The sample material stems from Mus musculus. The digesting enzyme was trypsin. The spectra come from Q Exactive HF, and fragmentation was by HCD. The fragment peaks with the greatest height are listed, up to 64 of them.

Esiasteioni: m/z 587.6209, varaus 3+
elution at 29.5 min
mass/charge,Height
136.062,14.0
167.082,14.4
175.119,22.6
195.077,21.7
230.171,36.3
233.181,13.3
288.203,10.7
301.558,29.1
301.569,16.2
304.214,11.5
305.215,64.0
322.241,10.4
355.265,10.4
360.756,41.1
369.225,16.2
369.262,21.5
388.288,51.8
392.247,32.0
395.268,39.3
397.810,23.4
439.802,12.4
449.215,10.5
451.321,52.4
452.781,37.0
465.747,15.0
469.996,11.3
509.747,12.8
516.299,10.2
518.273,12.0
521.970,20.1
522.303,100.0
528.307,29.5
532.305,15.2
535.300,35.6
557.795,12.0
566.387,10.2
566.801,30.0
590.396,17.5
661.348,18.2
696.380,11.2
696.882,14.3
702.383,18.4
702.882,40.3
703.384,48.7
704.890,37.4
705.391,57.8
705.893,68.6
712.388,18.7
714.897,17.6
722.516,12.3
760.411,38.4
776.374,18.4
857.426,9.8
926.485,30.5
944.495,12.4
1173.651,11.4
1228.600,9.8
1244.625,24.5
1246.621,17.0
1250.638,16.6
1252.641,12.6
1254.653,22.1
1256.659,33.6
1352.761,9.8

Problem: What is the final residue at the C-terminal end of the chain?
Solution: Lysine (K)

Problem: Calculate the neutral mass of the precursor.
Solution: 1759.841 Da, found by subtracting 1.00728 from the m/z and multiplying the difference by 3.

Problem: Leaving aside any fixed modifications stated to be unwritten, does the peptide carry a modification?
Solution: Yes. To report: a TMTpro tag on the N-terminus, phosphorylation on S3, phosphorylation on S6 and a TMTpro tag on K9.

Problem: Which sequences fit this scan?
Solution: [+304.2071]-SAS[+79.9663]EDS[+79.9663]IRK[+304.2071]
ID confidence: 95%
Next best: none in contention

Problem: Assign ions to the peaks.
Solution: y2++ = 304.214, intact tag = 305.215, y3++ = 360.756, b1 = 392.247, y4-H3PO4++ = 395.268, y1 = 451.321, y5-H3PO4++ = 452.781, b3-H3PO4 = 532.305, y2-NH3 = 590.396, b4-H3PO4 = 661.348, b5-H3PO4 = 776.374

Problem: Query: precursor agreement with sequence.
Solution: By calculation the m/z is 587.6207, which means an error of +0.3 ppm.

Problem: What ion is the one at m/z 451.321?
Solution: The ion y1 accounts for m/z 451.321: the last residue (K), charge 1+.

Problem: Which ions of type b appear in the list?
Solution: b1.

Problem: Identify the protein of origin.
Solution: Sodium channel protein type 2 subunit alpha (Scn2a, B1AWN6), residues 526 to 534.